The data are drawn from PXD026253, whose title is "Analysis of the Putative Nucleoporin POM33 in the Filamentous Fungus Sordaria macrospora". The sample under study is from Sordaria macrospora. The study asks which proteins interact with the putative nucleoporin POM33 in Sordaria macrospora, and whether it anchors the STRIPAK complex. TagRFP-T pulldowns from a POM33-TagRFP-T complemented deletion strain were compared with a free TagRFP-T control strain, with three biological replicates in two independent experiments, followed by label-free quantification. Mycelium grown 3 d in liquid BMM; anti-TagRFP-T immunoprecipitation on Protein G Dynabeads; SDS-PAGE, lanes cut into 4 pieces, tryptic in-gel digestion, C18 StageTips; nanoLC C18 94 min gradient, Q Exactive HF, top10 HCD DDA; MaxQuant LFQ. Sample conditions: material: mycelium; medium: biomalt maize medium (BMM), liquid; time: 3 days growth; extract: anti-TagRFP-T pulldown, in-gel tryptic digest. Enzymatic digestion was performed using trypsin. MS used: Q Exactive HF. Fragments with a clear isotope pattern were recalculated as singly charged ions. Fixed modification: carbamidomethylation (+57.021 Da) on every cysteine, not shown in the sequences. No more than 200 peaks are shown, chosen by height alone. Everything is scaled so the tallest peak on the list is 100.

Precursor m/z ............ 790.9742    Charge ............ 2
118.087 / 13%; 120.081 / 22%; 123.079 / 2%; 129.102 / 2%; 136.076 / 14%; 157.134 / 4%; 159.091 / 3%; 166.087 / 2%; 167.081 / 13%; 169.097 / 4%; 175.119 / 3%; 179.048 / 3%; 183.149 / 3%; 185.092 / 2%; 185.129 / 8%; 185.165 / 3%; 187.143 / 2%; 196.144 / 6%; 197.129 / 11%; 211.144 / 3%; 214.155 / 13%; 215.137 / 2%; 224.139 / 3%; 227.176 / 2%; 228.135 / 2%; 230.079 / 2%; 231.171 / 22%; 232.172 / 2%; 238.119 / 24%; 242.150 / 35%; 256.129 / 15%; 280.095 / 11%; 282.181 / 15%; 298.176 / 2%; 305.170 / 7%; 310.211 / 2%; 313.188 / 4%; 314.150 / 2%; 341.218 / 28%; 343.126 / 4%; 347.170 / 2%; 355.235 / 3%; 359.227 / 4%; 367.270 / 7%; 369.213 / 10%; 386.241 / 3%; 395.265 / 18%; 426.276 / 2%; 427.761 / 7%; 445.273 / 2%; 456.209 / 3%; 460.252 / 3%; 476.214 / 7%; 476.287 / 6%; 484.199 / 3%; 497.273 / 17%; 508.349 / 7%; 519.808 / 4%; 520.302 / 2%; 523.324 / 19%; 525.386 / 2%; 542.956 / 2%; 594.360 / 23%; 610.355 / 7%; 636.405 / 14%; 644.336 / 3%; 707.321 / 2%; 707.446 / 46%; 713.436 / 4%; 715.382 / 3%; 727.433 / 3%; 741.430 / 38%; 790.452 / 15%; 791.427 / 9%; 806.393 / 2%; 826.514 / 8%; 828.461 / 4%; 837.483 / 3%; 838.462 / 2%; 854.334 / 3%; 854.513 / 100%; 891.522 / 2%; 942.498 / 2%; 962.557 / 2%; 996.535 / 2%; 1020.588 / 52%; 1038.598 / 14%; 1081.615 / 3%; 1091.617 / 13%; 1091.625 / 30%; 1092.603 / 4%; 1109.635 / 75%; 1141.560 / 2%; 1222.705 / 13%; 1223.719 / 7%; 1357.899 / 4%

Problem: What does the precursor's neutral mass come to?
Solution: 1579.934 Da, i.e. (m/z − 1.00728) × 2.

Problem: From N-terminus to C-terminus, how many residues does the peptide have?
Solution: Residues: 15.

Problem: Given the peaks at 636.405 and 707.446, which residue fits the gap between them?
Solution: The spacing comes out at 71.041. That corresponds to alanine (A), residue mass 71.037.

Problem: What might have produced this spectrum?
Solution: IPALLQAFPSAIQLV
Probability: 0.95
Runners-up: -

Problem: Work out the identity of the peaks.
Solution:
y1 118.09
y2 231.17
y3 359.23
y7 727.43
b2 211.14
b3 282.18
b4 395.27
b5 508.35
b6 636.41
b7 707.45
b8 854.51
b10 1038.60
b11 1109.64
y3-H2O 341.22
b8-NH3 837.48
b10-H2O 1020.59
b11-H2O 1091.63
b11-NH3 1092.60
a2 183.15
a4 367.27
a8 826.51
internal AL-CO 157.13
internal PS-H2O 167.08
internal PA 169.10
internal PS 185.09
internal AL 185.13
internal LQ-CO 214.16
internal LL 227.18
internal PSA-H2O 238.12
internal LQ 242.15
internal PSA 256.13
internal LQA 313.19
internal QAF 347.17
internal LLQ 355.24
internal PSAI 369.21
internal LQAF 460.25
internal PSAIQ 497.27
internal PALLQ 523.32
internal PALLQA 594.36
internal PSAIQL 610.36
F immonium 120.08
y2 iso1 232.17

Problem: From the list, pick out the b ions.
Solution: b2, b3, b4, b5, b6, b7, b8, b10 and b11.